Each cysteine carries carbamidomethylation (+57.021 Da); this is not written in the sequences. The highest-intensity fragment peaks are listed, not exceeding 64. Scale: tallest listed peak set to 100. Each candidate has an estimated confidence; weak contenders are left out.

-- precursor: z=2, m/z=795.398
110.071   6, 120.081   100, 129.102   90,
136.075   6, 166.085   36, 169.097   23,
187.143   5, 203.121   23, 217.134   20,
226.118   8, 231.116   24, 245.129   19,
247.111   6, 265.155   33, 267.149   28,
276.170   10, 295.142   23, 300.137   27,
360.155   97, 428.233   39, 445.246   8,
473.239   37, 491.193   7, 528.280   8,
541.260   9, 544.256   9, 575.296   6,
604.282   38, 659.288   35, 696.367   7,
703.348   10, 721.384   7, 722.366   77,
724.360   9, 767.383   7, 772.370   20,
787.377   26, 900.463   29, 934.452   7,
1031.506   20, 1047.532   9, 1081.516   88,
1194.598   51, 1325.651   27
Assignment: FFKPAMPFDLMVF
Probability: 99%
Modified residues: none | Formula: C80H112N14O16S2 | Calculated monoisotopic mass: 1588.7822 Da | Share of listed intensity explained: 76% | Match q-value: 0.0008 | Specificity: one end was not made by the enzyme | Order not shown by the fragments: K3-M6, P7-D9
Assigned peaks: 120.081 -> imm. F, 166.085 -> y1+, 169.097 -> int PA, 203.121 -> int MV-CO, 217.134 -> int PF-CO, 231.116 -> int MV, 245.129 -> int PF, 265.155 -> y2+, 267.149 -> a2+, 276.170 -> int FK, 295.142 -> b2+, 300.137 -> int PAM, 360.155 -> int PFD, 428.233 -> int KPAM, 473.239 -> int PFDL, 491.193 -> int MPFD, 541.260 -> b9++, 544.256 -> int PAMPF, 604.282 -> int PFDLM, 659.288 -> int PAMPFD, 703.348 -> int PFDLMV, 722.366 -> b6+, 1081.516 -> b9+, 1194.598 -> b10+, 1325.651 -> b11+

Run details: The protease here was trypsin. The instrument in this experiment was Q Exactive Plus.